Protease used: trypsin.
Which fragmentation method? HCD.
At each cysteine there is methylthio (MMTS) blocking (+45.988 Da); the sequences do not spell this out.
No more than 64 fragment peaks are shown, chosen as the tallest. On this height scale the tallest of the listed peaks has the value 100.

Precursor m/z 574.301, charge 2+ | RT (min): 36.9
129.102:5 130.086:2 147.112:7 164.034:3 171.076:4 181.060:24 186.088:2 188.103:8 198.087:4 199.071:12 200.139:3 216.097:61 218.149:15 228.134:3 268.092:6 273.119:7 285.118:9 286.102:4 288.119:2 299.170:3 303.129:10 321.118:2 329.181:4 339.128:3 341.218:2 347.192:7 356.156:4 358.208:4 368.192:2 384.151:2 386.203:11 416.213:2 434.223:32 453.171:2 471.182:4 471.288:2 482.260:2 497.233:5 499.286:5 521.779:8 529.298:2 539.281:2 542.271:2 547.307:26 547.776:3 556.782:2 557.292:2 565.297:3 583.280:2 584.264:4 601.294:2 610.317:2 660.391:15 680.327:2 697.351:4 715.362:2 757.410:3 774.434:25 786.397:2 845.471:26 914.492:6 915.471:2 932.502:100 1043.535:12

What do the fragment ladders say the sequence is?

Taking the precursor at m/z 574.301 with its charge of 2+, we get a neutral mass of 1146.587 Da.

y series read C-terminus first; origin at water plus a proton (19.018):
y1 147.112: +128.094 = K
y2 218.149: +71.037 = A
y3 347.192: +129.043 = E
y4 434.223: +87.031 = S
y5 547.307: +113.084 = L/I
y6 660.391: +113.084 = L/I
y7 774.434: +114.043 = N
y8 845.471: +71.037 = A
y9 932.502: +87.031 = S
From the last y ion to the whole peptide (MH+): 215.09 = possibly N + T, or Q + S

b-ion series, N-terminus onward, starting at 1.007 (a proton):
b2 216.097: +215.090 = possibly N + T, or Q + S
b3 303.129: +87.032 = S
b? 601.294: +298.165 = an unresolved gap

Combined: [gap 215.090]SANLLSEAK. These steps give only the mass of each gap. Any L could be I.

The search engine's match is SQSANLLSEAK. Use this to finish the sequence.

215.090: SQ, 215.091 by calculation
Peptide mass: 1146.588 Da (calculated).

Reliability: firm, 99%
Peaks accounted for: y1-H2O at 129.102; y1-NH3 at 130.086; y1 at 147.112; internal AN at 186.088; a2 at 188.103; b2-H2O at 198.087; b2-NH3 at 199.071; y2-H2O at 200.139; b2 at 216.097; y2 at 218.149; internal NL at 228.134; internal SAN at 273.119; b3-H2O at 285.118; b3-NH3 at 286.102; internal SEA at 288.119; internal ANL at 299.170; b3 at 303.129; y3-H2O at 329.181; internal NLL at 341.218; y3 at 347.192; b4-H2O at 356.156; internal SANL at 386.203; y4-H2O at 416.213; y4 at 434.223; b5-NH3 at 471.182; y10-H2O 2+ at 521.779; y5-H2O at 529.298; y5 at 547.307; precursor-H2O 2+ at 565.297; b6-H2O at 583.280; b6-NH3 at 584.264; b6 at 601.294; y6 at 660.391; b7-NH3 at 697.351; y7-NH3 at 757.410; y7 at 774.434; y8 at 845.471; y9-H2O at 914.492; y9-NH3 at 915.471; y9 at 932.502; y10-NH3 at 1043.535